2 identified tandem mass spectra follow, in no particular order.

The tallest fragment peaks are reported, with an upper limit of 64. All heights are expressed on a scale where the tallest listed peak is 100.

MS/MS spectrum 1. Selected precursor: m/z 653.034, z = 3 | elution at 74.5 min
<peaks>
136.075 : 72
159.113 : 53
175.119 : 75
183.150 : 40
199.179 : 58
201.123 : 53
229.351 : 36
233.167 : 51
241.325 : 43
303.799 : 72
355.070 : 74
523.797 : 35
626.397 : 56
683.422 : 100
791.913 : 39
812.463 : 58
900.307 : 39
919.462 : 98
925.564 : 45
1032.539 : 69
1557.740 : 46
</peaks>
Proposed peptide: QISRDYGVLLEGPGLALR
Estimated probability: 90%
Other contenders: -
Observed mass: 1956.080 Da
What each peak is: {"y(1)": 175.119, "y(6)": 626.397, "y(7)": 683.422, "y(8)": 812.463, "b(8)": 919.462, "b(9)": 1032.539, "int IS": 201.123, "imm. Y": 136.075}

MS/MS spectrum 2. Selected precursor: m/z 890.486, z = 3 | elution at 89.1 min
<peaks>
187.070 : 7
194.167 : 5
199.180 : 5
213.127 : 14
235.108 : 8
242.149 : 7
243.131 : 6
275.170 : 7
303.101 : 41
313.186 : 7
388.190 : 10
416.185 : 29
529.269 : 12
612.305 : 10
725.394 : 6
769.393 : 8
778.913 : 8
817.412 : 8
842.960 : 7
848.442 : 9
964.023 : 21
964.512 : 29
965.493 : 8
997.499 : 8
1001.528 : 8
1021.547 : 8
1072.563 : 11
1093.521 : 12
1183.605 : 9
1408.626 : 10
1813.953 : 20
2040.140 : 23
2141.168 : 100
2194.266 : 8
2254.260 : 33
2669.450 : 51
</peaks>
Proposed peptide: [Acetyl]-MELITILEKTVSPDRLELEAAQK
Estimated probability: 90%
Other contenders: -
Observed mass: 2668.436 Da
What each peak is: {"y(2)": 275.170, "y(14)^2": 778.913, "y(15)^2": 842.960, "y(16)": 1813.953, "y(17)^2": 964.023, "y(18)": 2040.140, "y(19)": 2141.168, "y(20)": 2254.260, "b(2)": 303.101, "b(3)": 416.185, "b(4)": 529.269, "b(5)-H2O": 612.305, "b(6)-H2O": 725.394, "a(3)": 388.190, "int EL": 243.131}

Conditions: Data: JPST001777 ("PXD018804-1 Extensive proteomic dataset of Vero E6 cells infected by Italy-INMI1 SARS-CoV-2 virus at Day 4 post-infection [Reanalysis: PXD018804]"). Sample conditions: organism: Chlorocebus sabaeus and SARS-CoV-2; strain: Vero E6 cells; virus isolate Italy-INMI1; material: cells; treatment: SARS-CoV-2 infection; dose: multiplicity of infection 0.01; time: 4 days post-infection. The sample was digested using trypsin. Note that the instrument was Q Exactive HF.